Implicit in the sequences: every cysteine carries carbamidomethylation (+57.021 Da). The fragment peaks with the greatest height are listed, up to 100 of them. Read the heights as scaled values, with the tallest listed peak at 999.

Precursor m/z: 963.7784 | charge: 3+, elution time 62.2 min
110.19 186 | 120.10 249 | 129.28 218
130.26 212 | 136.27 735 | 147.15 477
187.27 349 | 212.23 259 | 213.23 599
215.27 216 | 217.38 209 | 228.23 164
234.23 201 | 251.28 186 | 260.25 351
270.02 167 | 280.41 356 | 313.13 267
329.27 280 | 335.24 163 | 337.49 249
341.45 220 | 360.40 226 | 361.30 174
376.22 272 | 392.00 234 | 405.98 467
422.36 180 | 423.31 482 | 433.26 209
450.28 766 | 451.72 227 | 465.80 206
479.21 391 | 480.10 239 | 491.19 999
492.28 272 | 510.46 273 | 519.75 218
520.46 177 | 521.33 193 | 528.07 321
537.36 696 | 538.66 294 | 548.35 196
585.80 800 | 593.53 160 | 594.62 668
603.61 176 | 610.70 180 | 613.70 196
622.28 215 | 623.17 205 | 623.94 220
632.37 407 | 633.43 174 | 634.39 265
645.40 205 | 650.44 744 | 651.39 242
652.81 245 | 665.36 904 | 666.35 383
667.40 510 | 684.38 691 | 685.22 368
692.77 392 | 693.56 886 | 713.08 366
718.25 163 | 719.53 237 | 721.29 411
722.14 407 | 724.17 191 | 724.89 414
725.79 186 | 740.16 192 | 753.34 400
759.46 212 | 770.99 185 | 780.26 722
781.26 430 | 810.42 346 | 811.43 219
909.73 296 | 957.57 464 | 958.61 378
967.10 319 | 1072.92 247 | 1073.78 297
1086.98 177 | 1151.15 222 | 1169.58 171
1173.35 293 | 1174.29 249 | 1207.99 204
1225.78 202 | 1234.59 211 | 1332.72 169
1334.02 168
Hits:
#1 KAHLSICFPDYDGPNTYEDAGNYIK as its M+1 isotope: outside chance, 35%
#2 KAHLSICFPDYDGPN(+0.98)TYEDAGNYIK: outside chance, 5%
The 1 Da shift has two readings: isotope or deamidation.
Precursor neutral mass: 2888.313 Da (M+1 peak)
Fragment matches for the leading candidate:
110.19 → Imm-H
120.10 → Imm-F
136.27 → Imm-Y
147.15 → y1
212.23 → y3^2
260.25 → y2
405.98 → b7^2
422.36 → a4
423.31 → y3
433.26 → b4-NH3
450.28 → b4
479.21 → b8^2
528.07 → b9^2
537.36 → y4 or b5
650.44 → b6
651.39 → b6 M+1
665.36 → y6
666.35 → y6 M+1
692.77 → y12^2
721.29 → y13^2
753.34 → b13^2
810.42 → b7
811.43 → b7 M+1
957.57 → b8
1169.58 → b10
1332.72 → b11

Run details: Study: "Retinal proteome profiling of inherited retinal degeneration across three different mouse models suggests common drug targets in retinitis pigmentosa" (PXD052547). The sample was taken from Mus musculus. The protease used was trypsin. Setup: Orbitrap Fusion Lumos, HCD. Low-resolution MS/MS; allow 0.5 m/z on fragment masses.